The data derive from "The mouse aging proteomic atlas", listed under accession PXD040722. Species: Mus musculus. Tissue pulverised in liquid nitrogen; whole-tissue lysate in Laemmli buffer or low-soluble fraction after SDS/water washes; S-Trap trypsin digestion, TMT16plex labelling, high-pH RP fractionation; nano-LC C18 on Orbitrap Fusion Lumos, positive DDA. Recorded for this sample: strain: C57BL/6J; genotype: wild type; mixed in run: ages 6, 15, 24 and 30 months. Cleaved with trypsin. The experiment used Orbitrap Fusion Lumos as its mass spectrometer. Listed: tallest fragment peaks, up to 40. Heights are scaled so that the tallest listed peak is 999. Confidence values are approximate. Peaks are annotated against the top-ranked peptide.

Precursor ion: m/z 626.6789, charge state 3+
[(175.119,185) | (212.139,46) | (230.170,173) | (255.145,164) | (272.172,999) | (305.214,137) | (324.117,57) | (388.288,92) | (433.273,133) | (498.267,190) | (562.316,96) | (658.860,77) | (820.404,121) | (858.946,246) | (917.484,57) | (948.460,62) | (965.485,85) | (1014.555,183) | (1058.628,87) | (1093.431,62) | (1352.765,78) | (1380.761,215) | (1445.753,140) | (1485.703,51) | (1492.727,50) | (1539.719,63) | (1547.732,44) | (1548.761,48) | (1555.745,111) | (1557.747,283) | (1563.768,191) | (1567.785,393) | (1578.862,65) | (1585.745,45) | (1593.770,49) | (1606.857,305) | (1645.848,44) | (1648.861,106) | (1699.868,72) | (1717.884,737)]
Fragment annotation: 175.12 (y(1)), 255.15 (y(2)-NH3), 272.17 (y(2)), 305.21 (tag ion), 433.27 (b(1)), 498.27 (y(4)), 562.32 (b(2)), 658.86 (y(8)++), 820.40 (b(4)), 948.46 (b(5)), 1058.63 (y(6)), 1352.77 (a(6)), 1380.76 (b(6)), 1445.75 (y(9)), 1578.86 (a(8)), 1606.86 (b(8))
Possible sequences:
1. (+304.21)-QEEEQK(+304.21)PEPR (prob. 0.99)
Modified residues: a TMTpro tag on the N-terminus and a TMTpro tag on K6
Precursor error: +0.5 ppm
Matched intensity: 48%
Cleavages seen: 7 of 9
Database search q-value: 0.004
Taxon: Mus musculus
Peptide ends: one end was not made by the enzyme